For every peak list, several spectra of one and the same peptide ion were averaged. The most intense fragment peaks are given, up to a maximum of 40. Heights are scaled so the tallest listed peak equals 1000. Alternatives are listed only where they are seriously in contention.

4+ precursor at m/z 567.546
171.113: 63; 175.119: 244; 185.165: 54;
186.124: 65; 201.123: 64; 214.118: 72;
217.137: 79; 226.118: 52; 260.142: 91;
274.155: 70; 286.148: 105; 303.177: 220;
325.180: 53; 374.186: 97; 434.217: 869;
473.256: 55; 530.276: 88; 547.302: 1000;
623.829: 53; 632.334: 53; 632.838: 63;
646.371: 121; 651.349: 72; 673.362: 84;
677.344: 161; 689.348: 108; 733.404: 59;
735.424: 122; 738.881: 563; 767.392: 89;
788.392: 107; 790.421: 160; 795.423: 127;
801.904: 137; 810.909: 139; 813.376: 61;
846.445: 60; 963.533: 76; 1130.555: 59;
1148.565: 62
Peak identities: 175.12 y1 +R, 303.18 y2 +Q, 434.22 y3 +M, 547.30 y4 +L, 274.16 y4++, 646.37 y5 +V, 733.40 y6 +S, 790.42 y7 +G, 738.88 y13++, 795.42 y14++ +I, 260.14 b2 +MK, 286.15 y2-NH3, 530.28 y4-NH3, 171.11 internal IG
Best candidate: MKN(+0.98)VGFIGWRGMVGSVLMQR (confidence 99%)
Modifications: deamidation on N3; Elemental formula: C100H163N29O25S3; Calculated monoisotopic mass: 2266.1537 Da; Bonds covered: 10 of 19; Species: Escherichia coli

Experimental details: The sample was sourced from Escherichia coli. The technique used to fragment the peptides was HCD.